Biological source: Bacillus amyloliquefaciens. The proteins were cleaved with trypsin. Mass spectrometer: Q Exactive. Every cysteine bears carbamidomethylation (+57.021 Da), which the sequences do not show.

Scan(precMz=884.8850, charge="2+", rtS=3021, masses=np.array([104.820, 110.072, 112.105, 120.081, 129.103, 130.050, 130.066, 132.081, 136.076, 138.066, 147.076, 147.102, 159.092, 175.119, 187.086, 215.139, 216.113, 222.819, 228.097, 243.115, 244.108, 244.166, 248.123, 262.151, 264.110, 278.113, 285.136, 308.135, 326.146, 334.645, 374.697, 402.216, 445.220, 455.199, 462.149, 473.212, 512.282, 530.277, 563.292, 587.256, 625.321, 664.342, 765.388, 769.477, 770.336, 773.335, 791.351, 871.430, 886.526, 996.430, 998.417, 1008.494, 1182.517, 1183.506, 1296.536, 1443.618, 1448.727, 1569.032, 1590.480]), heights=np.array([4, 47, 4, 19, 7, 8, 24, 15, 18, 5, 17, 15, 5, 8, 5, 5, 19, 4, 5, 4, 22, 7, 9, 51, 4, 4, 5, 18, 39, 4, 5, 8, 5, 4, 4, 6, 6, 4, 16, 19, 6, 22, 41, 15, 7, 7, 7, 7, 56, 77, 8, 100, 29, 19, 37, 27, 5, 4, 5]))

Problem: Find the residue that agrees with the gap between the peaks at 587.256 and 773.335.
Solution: Peak-to-peak difference 186.079; matches tryptophan (W), residue mass 186.079.

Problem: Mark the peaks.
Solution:
175.12	y1+ +R
262.15	y2+ +S
770.34	y6+
996.43	y8+ +PE
1182.52	y9+ +W
1296.54	y10+ +N
1443.62	y11+ +F
326.15	b3+ +TSH
473.21	b4+ +F
587.26	b5+ +N
773.34	b6+ +W
308.14	b3-H2O+
455.20	b4-H2O+
445.22	a4+
285.14	internal-HF
110.07	immonium H
120.08	immonium F
136.08	immonium Y
159.09	immonium W

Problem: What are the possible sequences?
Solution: TSHFNWPEYETDSR - 0.99

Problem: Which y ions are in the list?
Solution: y1, y2, y6, y8, y9, y10 and y11.